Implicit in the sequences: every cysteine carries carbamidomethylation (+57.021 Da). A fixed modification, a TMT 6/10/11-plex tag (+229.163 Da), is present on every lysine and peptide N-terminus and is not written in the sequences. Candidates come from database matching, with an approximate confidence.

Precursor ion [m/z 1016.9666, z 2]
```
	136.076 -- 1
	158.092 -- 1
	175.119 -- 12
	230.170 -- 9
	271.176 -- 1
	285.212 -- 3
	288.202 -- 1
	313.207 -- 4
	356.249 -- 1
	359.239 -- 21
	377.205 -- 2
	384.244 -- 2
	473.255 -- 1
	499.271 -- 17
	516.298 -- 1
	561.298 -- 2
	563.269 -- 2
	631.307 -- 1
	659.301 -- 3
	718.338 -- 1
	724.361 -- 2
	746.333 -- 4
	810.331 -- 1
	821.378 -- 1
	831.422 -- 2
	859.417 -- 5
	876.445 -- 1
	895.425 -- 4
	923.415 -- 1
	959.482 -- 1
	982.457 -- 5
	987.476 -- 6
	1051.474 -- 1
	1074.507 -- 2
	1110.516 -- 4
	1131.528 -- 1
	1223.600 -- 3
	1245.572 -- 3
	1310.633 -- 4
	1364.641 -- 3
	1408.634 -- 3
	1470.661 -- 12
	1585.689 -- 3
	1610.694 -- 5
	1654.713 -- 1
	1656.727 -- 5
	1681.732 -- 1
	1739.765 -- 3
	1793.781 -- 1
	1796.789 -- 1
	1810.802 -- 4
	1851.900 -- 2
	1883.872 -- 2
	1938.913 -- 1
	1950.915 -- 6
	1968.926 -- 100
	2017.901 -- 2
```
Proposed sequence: M[+15.9949]ADCSLQSGNYSDAIR [almost certain, 99%]
Modifications: oxidation on M1; Molecular formula: C79[13C]4H134N23[15N]O31S2; Precursor mass error: -0.3 ppm; Cleavages seen: 13 of 15; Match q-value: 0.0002; Order not shown by the fragments: G9-N10, S12-D13
Annotated peaks: imm. Y 136.076, y1-17 158.092, y1 175.119, intact tag 230.170, y2-17 271.176, y2 288.202, y3 359.239, b1 377.205, b2-64 384.244, b3-64 499.271, y5 561.298, b3 563.269, b4-64 659.301, y6 724.361, b5-64 746.333, b5 810.331, y7-17 821.378, b6-64 859.417, y8 895.425, b6 923.415, y9 982.457, b7-64 987.476, b7 1051.474, b8-64 1074.507, y10 1110.516, b9-64 1131.528, y11 1223.600, b10-64 1245.572, y12 1310.633, b11-64 1408.634, y13 1470.661, y14 1585.689, b13-64 1610.694, y15 1656.727, b14-64 1681.732

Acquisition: Material from Staphylococcus aureus was analysed. Experimental condition: tmt mix: ticagrelor doses and temperatures (2D thermal proteome profiling). Digestion was done with trypsin. The instrument was Q Exactive.